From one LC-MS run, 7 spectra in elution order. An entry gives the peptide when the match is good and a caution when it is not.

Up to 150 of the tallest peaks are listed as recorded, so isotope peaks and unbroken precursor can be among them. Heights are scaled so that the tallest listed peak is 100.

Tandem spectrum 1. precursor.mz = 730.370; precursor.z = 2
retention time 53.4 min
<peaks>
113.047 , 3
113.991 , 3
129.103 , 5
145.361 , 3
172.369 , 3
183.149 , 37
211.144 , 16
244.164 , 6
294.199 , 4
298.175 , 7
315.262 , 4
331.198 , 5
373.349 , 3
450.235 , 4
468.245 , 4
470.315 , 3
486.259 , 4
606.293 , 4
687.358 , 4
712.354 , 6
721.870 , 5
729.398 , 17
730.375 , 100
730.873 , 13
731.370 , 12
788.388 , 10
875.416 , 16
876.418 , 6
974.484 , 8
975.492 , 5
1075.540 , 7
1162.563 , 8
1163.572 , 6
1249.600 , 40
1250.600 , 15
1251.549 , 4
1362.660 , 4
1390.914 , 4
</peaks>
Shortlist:
1. PISSTVSSNQQSPK	99%
Identified fragments: 129.10: y1-H2O+; 183.15: a2+; 211.14: b2+; 244.16: y2+; 298.18: b3+; 331.20: y3+; 468.25: b5-H2O+; 486.26: b5+; 721.87: precursor-NH3++; 730.38: precursor++; 730.87: precursor++ 13C; 731.37: precursor++ 13C2; 788.39: y7+; 875.42: y8+; 876.42: y8+ 13C; 974.48: y9+; 975.49: y9+ 13C; 1075.54: y10+; 1162.56: y11+; 1163.57: y11+ 13C; 1249.60: y12+; 1250.60: y12+ 13C; 1362.66: y13+

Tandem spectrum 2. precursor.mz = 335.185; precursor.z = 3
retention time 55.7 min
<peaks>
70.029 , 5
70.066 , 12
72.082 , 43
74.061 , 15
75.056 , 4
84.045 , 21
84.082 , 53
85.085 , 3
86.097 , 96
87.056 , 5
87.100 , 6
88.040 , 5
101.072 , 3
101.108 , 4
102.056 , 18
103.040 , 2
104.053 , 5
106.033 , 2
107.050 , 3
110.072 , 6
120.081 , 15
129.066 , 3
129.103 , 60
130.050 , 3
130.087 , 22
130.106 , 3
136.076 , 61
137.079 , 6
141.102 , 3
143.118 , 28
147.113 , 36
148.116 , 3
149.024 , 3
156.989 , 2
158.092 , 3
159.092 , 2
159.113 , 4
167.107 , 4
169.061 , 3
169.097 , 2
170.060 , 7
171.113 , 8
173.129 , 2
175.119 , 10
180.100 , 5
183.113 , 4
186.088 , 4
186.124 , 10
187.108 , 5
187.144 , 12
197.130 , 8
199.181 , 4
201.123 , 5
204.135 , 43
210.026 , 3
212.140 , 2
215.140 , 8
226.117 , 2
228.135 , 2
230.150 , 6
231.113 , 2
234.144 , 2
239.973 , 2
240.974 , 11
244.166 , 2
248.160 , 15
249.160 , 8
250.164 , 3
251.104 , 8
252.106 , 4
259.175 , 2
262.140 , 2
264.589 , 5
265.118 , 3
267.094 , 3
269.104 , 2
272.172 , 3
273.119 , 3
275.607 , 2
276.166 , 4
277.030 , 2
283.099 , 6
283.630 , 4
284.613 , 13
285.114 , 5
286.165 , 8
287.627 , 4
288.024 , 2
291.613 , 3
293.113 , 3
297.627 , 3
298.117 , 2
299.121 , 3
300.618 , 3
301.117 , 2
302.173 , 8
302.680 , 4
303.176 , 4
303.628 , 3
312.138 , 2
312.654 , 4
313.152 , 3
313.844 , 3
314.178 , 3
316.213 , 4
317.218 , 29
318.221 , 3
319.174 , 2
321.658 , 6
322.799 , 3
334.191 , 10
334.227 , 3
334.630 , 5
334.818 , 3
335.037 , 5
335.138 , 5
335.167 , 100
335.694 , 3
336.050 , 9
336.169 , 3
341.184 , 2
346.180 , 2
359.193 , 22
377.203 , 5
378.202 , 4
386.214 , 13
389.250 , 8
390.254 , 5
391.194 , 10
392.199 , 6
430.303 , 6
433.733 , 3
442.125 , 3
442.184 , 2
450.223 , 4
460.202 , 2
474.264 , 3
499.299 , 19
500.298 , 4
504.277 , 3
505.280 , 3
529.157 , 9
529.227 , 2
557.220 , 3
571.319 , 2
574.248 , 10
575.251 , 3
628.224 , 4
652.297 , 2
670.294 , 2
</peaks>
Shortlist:
1. TKDNN(+0.98)LLGK	55%
2. TKDN(+0.98)NLLGK	40%
Identified fragments, assuming the first: 74.06: y1++; 84.08: immonium K-NH3; 85.09: immonium K-NH3 13C; 86.10: immonium L/I; 87.06: immonium N; 87.10: immonium L/I 13C; 88.04: immonium D; 101.11: immonium K; 129.10: y1-H2O+; 130.09: y1-NH3+; 130.11: y1-H2O+ 13C; 147.11: y1+; 148.12: y1+ 13C; 159.11: y3++; 186.12: y2-H2O+; 187.11: y2-NH3+; 204.14: y2+; 212.14: b2-H2O+; 230.15: b2+; 287.63: b5++; 317.22: y3+; 318.22: y3+ 13C; 430.30: y4+; 557.22: b5-NH3+; 574.25: b5+; 575.25: b5+ 13C

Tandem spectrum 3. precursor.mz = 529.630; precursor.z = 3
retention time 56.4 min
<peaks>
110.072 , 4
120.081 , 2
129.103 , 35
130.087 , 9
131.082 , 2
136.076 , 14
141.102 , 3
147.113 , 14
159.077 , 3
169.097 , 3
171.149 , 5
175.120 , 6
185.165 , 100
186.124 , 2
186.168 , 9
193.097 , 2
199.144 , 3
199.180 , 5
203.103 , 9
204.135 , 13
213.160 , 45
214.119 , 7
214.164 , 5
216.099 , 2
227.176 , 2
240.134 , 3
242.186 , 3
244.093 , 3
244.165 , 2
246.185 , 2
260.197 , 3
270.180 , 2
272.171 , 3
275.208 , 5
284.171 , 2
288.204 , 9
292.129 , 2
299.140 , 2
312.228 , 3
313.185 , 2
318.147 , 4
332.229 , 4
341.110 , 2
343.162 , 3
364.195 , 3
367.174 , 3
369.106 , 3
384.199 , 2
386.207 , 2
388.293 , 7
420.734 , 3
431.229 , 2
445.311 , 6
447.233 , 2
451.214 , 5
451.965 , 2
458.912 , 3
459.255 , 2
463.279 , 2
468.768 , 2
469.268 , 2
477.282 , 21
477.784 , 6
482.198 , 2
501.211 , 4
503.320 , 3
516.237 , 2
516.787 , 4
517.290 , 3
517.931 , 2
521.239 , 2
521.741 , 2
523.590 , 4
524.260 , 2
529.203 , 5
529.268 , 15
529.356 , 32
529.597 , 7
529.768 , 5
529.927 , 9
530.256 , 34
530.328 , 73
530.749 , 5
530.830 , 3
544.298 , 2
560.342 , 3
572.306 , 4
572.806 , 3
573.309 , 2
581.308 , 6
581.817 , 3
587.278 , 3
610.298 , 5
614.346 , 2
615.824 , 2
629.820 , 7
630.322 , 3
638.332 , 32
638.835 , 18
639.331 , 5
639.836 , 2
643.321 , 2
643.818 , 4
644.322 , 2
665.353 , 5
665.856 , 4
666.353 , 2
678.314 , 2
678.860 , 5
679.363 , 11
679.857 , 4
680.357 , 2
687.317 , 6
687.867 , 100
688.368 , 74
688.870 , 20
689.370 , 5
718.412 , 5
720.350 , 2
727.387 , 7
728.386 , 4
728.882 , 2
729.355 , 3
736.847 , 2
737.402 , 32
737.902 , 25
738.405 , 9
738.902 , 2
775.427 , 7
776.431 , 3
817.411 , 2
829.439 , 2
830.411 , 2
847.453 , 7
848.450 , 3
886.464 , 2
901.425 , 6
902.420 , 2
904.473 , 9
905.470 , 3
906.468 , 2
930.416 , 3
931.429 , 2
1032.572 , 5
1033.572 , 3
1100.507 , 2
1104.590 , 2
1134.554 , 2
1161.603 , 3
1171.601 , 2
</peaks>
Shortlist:
1. IVVNEK(+57.02)ESQDLKK	75%
Identified fragments: 129.10: y1-H2O+; 130.09: y1-NH3+; 147.11: y1+; 171.15: int VV-CO; 185.17: a2+; 186.12: int VN-CO; 186.17: a2+ 13C; 199.14: int VV; 213.16: b2+; 214.12: int VN; 214.16: b2+ 13C; 216.10: int SQ; 242.19: int LK; 244.09: int NE; 275.21: y2+; 312.23: b3+; 313.19: int VVN; 343.16: int VNE; 388.29: y3+; 458.91: y11+++; 503.32: y4+; 516.79: y8++; 517.29: y8++ 13C; 530.26: int K(+57.02)ESQ; 572.31: y9-H2O++; 572.81: y9-H2O++ 13C; 573.31: y9-H2O++ 13C2; 581.31: y9++; 614.35: y5-NH3+; 629.82: y10-NH3++; 630.32: y10-NH3++ 13C; 638.33: y10++; 638.84: y10++ 13C; 639.33: y10++ 13C2; 639.84: y10++ 13C3; 678.86: y11-H2O++; 687.87: y11++; 688.37: y11++ 13C; 688.87: y11++ 13C2; 689.37: y11++ 13C3; 718.41: y6+; 737.40: y12++; 737.90: y12++ 13C; 738.41: y12++ 13C2; 738.90: y12++ 13C3; 829.44: y7-H2O+; 847.45: y7+; 848.45: y7+ 13C; 1032.57: y8+; 1033.57: y8+ 13C; 1161.60: y9+

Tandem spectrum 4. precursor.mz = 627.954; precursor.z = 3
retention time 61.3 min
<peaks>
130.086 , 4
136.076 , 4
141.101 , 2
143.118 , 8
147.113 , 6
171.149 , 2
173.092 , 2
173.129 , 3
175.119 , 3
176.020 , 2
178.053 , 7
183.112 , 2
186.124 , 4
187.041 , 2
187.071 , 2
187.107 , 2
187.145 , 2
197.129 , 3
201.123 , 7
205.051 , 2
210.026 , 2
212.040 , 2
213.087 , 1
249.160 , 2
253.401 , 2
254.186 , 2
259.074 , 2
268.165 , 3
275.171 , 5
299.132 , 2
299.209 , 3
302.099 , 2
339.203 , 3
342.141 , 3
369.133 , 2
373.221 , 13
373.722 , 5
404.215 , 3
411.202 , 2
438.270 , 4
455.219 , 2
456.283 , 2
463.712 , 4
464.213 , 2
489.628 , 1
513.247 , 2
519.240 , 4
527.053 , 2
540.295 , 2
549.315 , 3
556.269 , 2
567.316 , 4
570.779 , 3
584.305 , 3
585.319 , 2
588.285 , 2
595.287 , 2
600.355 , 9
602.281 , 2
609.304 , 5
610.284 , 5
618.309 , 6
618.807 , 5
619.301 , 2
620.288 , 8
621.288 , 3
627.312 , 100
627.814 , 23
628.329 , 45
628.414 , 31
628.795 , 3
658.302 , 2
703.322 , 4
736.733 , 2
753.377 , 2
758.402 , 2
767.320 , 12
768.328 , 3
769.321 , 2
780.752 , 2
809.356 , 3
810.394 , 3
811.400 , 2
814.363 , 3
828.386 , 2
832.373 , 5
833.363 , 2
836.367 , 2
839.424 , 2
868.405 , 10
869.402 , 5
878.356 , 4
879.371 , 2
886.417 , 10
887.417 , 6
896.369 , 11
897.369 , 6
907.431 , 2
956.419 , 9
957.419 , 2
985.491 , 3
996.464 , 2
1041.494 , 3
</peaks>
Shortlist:
1. EVKVEGEDVEM(+15.99)TDEGAK isolated at M+1	99%
Identified fragments: 130.09: y1-NH3+; 147.11: y1+; 201.12: a2+; 275.17: y3+; 302.10: int GED; 339.20: b3-H2O+; 404.22: y4+; 438.27: b4-H2O+; 456.28: b4+; 519.24: y5+; 567.32: b5-H2O+; 585.32: b5+; 602.28: y6-H2O+; 620.29: y6+; 621.29: y6+ 13C; 703.32: y7-CH4SO+; 753.38: b7-H2O+; 767.32: y7+; 768.33: y7+ 13C; 832.37: y8-CH4SO+; 868.41: b8-H2O+; 869.40: b8-H2O+ 13C; 878.36: y8-H2O+; 886.42: b8+; 887.42: b8+ 13C; 896.37: y8+; 897.37: y8+ 13C; 985.49: b9+

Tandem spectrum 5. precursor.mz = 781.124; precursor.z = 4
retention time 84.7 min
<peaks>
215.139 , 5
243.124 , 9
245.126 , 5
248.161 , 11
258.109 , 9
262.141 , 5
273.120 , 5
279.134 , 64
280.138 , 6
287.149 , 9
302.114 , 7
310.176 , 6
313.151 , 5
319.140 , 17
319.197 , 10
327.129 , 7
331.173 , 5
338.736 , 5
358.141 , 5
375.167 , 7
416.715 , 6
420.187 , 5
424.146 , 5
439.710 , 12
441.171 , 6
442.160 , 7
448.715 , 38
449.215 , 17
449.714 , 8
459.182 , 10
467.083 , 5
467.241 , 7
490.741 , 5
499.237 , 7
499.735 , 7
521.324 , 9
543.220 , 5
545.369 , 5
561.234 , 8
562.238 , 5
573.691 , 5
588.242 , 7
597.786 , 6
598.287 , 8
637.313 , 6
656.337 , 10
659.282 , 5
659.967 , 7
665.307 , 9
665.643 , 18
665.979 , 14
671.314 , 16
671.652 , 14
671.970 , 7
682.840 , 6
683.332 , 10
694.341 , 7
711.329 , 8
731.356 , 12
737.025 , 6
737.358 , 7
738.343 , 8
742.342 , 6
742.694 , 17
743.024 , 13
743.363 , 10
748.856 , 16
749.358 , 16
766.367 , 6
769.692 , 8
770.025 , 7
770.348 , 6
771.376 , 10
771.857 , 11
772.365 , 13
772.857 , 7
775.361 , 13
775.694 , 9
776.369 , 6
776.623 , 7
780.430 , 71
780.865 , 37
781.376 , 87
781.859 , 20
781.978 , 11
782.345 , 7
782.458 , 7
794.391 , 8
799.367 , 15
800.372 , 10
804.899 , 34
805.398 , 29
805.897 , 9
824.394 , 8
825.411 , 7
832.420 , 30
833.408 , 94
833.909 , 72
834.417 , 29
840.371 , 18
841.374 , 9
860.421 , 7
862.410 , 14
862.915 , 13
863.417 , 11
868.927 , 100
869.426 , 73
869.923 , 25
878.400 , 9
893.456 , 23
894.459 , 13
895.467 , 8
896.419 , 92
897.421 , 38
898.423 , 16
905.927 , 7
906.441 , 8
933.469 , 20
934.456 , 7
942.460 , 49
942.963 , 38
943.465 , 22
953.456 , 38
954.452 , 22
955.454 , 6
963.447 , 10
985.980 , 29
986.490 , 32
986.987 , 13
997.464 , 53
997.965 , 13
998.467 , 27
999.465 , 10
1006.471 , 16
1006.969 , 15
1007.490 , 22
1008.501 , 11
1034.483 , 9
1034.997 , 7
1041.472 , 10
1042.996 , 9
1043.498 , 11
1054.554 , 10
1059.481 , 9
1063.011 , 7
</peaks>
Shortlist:
1. KAIEN(-17.03)GDEIPKGEPFDSNSITPGTEFM(+15.99)AK	35%
Identified fragments: 416.72: y8-CH4SO++; 439.71: y8-H2O++; 448.72: y8++; 449.22: y8++ 13C; 449.71: y8++ 13C2; 467.24: y9-CH4SO++; 499.24: y9++; 499.74: y9++ 13C; 561.23: int PFDSN; 562.24: int PFDSN 13C; 656.34: int PKGEPF; 671.31: b19+++; 671.65: b19+++ 13C; 682.84: b13++; 683.33: a7+; 711.33: b7+; 731.36: b14++; 742.34: y6+; 742.69: b21+++; 743.02: b21+++ 13C; 743.36: b21+++ 13C2; 776.62: precursor-H2O++++; 799.37: y7+; 800.37: y7+ 13C; 804.90: b15++; 805.40: b15++ 13C; 805.90: b15++ 13C2; 832.42: y8-CH4SO+; 840.37: b8+; 841.37: b8+ 13C; 862.41: b16++; 862.92: b16++ 13C; 863.42: b16++ 13C2; 878.40: y8-H2O+; 896.42: y8+; 897.42: y8+ 13C; 898.42: y8+ 13C2; 905.93: b17++; 933.47: y9-CH4SO+; 953.46: b9+; 954.45: b9+ 13C; 955.45: b9+ 13C2; 963.45: y18-H2O++; 997.46: y9+; 998.47: y9+ 13C; 999.47: y9+ 13C2; 1006.47: b19++; 1006.97: b19++ 13C; 1063.01: b20++

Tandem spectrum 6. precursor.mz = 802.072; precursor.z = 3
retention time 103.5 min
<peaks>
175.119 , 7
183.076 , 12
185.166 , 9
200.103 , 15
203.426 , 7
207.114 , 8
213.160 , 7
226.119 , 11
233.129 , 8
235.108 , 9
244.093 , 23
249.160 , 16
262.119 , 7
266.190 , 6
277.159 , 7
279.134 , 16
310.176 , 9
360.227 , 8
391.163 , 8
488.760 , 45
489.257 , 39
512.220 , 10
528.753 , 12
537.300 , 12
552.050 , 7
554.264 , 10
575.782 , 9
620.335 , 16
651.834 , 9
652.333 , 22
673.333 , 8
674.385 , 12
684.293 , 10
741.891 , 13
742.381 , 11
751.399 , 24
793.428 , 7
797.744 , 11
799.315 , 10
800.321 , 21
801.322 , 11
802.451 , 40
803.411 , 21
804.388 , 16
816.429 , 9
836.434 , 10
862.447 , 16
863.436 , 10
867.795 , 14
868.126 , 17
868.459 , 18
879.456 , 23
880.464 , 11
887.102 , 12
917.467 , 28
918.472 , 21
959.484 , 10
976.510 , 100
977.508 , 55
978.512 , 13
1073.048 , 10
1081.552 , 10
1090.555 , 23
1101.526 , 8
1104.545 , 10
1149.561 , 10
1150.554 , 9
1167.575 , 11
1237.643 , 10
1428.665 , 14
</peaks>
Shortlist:
1. N(+0.98)QFGKDLIYSFNPQVDNLYK	40%
2. N(+0.98)QFGKDLIYSFNPQVDNIYK	40%
3. NQ(+0.98)FGKDLIYSFNPQVDNLYK	5%
Identified fragments, assuming the first: 207.11: int SF-CO; 226.12: int PQ; 235.11: int SF; 244.09: b2+; 262.12: int FN; 310.18: y2+; 391.16: b3+; 488.76: y8++; 537.30: y4+; 575.78: b10-NH3++; 652.33: y5+; 751.40: y6+; 804.39: b7+; 862.45: y7-NH3+; 879.46: y7+; 880.46: y7+ 13C; 917.47: b8+; 918.47: b8+ 13C; 959.48: y8-NH3+; 976.51: y8+; 977.51: y8+ 13C; 978.51: y8+ 13C2; 1090.56: y9+; 1149.56: b10-H2O+; 1167.58: b10+; 1237.64: y10+; 1428.67: b12+

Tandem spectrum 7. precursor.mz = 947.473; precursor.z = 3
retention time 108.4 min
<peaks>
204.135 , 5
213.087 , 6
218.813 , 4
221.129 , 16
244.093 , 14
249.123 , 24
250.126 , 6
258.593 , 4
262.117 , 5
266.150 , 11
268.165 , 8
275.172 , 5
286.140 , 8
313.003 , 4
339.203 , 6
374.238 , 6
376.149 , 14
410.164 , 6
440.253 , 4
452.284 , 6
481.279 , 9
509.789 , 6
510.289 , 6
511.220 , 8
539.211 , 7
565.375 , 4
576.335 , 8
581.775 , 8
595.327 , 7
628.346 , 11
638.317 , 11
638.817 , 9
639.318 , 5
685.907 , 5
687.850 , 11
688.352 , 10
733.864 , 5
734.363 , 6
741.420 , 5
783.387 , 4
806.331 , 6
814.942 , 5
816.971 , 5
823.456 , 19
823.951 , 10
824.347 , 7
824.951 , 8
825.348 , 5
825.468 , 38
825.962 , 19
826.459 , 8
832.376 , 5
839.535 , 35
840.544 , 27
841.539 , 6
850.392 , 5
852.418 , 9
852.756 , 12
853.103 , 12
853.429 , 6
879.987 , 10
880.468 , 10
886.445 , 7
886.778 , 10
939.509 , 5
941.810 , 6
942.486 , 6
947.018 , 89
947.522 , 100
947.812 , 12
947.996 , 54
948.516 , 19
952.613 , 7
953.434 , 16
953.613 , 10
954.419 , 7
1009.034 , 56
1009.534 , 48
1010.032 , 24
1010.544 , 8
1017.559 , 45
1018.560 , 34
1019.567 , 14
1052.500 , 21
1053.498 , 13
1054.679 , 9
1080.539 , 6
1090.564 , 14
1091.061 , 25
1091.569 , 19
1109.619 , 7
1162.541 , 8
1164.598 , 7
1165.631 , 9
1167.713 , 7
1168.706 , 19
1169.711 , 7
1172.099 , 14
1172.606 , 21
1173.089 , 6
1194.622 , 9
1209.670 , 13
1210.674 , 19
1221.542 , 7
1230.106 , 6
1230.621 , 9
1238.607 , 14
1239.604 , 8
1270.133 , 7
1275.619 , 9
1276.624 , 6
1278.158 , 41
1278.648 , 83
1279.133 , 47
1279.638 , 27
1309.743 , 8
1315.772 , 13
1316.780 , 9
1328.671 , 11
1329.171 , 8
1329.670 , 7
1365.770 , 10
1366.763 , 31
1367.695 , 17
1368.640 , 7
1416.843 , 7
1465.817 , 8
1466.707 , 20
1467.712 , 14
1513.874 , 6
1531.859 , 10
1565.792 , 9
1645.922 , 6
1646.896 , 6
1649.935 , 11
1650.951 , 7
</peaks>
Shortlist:
1. SPTPDYYPLQLVVESVVNEDERYK	99%
Identified fragments: 286.14: b3+; 339.20: int PLQ; 376.15: int PDY; 452.28: int PLQL; 539.21: int PDYY; 595.33: y4+; 733.86: y12++; 734.36: y12++ 13C; 783.39: y13++; 806.33: b7-H2O+; 824.35: b7+; 825.35: b7+ 13C; 941.81: precursor-NH3+++; 953.43: y7+; 1009.03: y17++; 1009.53: y17++ 13C; 1010.03: y17++ 13C2; 1052.50: y8+; 1053.50: y8+ 13C; 1090.56: y18++; 1091.06: y18++ 13C; 1091.57: y18++ 13C2; 1162.54: b10+; 1172.10: y19++; 1172.61: y19++ 13C; 1238.61: y10+; 1239.60: y10+ 13C; 1275.62: b11+; 1276.62: b11+ 13C; 1278.16: y21++; 1328.67: y22++; 1329.17: y22++ 13C; 1329.67: y22++ 13C2; 1466.71: y12+; 1467.71: y12+ 13C; 1565.79: y13+

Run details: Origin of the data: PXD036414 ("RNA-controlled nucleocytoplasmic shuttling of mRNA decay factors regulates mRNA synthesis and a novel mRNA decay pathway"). The sample was obtained from Saccharomyces cerevisiae. Peptides were produced with trypsin as the protease. Run on Q Exactive, fragmented with HCD.